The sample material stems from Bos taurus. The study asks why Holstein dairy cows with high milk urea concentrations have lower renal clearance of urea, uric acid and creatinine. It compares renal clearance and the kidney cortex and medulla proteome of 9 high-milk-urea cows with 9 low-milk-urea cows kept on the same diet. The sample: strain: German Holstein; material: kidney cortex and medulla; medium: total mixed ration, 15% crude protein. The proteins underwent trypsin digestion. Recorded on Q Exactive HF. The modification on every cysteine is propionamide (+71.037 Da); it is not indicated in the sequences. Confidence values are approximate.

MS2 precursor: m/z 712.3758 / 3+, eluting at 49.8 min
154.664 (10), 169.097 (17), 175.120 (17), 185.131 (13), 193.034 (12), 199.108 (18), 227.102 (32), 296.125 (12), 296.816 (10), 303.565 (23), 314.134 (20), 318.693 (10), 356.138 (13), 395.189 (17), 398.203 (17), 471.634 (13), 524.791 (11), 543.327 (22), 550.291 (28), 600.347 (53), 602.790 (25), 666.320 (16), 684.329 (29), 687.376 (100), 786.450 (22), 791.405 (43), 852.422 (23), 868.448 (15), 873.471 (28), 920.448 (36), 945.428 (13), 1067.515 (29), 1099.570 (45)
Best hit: LAPGTAASAGAPAPESVSGPLGTR (strong)
PTMs: none; Error: +1.7 ppm; Intensity explained: 58%; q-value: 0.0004; Source protein: Kelch domain containing 7A (KLHDC7A, G3MX28); Taxon: Bos taurus; Stretches of unproven order: L1-A2, P3-A11, P12-A13, P14-E15, P20-T23
Ion assignments: 169.10 (int AP) | 175.12 (y(1)) | 185.13 (b(2)) | 199.11 (int PE-28) | 227.10 (int PE) | 296.13 (int PES-18) | 314.13 (int PES) | 398.20 (int PGTAA) | 543.33 (y(5)) | 550.29 (y(11)(2+)) | 600.35 (y(6)) | 687.38 (y(7)) | 786.45 (y(8)) | 868.45 (b(11)) | 873.47 (y(9)) | 1099.57 (y(11))